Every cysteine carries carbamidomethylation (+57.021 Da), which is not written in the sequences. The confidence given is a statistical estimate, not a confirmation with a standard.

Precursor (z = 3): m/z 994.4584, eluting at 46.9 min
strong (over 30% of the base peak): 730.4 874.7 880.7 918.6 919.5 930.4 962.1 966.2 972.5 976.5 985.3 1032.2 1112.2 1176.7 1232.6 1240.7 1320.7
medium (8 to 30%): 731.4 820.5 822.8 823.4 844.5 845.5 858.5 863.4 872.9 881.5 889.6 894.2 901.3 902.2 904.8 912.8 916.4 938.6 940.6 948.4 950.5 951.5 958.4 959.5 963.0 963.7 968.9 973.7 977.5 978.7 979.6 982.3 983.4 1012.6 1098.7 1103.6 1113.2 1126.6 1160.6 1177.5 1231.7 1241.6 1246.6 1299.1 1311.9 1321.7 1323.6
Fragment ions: [(730.4, "y6"), (845.5, "y7 +D"), (1160.6, "y10 +DAE"), (1323.6, "y11 +Y"), (858.5, "y15 2+"), (1032.2, "y18 2+ +SPY"), (1112.2, "y19 2+ +C"), (1176.7, "y20 2+ +E"), (1240.7, "y21 2+ +Q"), (1320.7, "y22 2+ +C"), (918.6, "y23 3+ +L"), (968.9, "b16 2+"), (1126.6, "b19 2+ +AED"), (1299.1, "b22 2+ +PFT"), (731.4, "y6 M+1")]
First choice: DLLCQECSPYAAHLYDAEDPFTPLR, 90%
PTMs: only the fixed ones; Error: +5.4 ppm; Explained intensity: 36%; Cleavages seen: 13 of 24; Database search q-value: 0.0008; Measured neutral mass: 2980.353 Da

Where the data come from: Experimental condition: run type: standard; material: synthetic tryptic peptide pool. Acquired on Orbitrap Fusion ETD with CID. Fragments were measured at unit resolution, so match them within 0.5 m/z. Material: synthetic peptides.